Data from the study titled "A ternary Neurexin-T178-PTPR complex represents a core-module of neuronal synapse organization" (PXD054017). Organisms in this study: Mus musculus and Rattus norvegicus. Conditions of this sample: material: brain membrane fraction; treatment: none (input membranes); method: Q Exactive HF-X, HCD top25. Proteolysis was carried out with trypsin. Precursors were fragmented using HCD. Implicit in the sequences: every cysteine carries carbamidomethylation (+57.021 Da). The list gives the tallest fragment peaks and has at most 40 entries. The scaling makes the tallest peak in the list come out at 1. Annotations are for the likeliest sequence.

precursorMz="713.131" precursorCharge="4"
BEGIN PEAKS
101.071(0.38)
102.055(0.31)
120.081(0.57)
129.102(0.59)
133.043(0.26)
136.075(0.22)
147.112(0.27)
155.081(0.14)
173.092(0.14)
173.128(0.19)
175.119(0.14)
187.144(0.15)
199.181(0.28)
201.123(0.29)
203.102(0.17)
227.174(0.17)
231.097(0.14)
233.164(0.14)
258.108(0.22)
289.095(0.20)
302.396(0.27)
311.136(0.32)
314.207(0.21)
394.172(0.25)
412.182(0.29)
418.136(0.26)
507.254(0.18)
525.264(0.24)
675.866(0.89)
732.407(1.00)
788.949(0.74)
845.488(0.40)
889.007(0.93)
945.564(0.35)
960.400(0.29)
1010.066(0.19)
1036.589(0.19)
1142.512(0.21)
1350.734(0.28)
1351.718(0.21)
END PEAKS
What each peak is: 147.112 = y1 +K; 1036.589 = y8; 1350.734 = y11 +GEQ; 675.866 = y11^2+; 732.407 = y12^2+ +I; 788.949 = y13^2+ +L; 845.488 = y14^2+ +L; 889.007 = y15^2+ +S; 945.564 = y16^2+ +L; 1010.066 = y17^2+ +E; 960.400 = b8; 129.102 = y1-H2O; 1351.718 = y23-H2O^2+; 311.136 = b3-H2O; 412.182 = b4-H2O; 525.264 = b5-H2O; 1142.512 = b10-H2O; 102.055 = a1; 173.092 = a2; 173.128 = LS-CO internal; 199.181 = LL-CO internal; 201.123 = LS internal; 227.174 = LL internal; 258.108 = QE internal; 289.095 = CQ internal; 314.207 = LSL internal; 418.136 = CQE internal; 101.071 = immonium Q; 133.043 = immonium C(cam); 136.075 = immonium Y
Ranking: {"EAQTLCQELSLLIGEQYLKDELKK": "very likely, 90%"}
Modified residues: only the fixed ones
Backbone bonds with an ion: 9 of 23
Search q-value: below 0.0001